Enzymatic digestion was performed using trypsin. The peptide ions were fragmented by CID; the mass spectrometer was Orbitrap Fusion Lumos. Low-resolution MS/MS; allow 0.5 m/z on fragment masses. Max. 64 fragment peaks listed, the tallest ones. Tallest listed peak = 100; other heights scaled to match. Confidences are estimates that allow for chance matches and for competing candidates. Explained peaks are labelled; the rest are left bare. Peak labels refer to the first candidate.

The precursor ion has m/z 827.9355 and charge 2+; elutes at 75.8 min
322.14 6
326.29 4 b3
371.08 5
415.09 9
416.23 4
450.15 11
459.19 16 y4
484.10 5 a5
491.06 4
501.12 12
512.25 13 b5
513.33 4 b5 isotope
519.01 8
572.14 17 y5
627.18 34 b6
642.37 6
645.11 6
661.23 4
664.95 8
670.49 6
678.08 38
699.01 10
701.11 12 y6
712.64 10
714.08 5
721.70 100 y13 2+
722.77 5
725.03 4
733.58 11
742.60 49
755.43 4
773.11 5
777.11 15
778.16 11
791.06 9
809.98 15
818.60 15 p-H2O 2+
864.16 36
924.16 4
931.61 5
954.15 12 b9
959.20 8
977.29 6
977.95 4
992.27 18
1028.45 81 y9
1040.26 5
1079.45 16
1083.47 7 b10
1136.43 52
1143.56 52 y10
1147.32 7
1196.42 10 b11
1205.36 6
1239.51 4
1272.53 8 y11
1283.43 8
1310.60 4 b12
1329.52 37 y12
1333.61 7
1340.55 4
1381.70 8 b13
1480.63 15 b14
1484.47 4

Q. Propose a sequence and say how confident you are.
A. VLLGEDPTEEINAVR
Confidence: 0.99
Could also be: none found

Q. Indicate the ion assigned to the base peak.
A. m/z 721.70 corresponds to y13 2+, i.e. the last 13 residues (LGEDPTEEINAVR), charge 2+.

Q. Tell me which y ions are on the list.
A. y4, y5, y6, y9, y10, y11, y12 and y13.

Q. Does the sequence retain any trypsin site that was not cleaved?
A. Count: 0.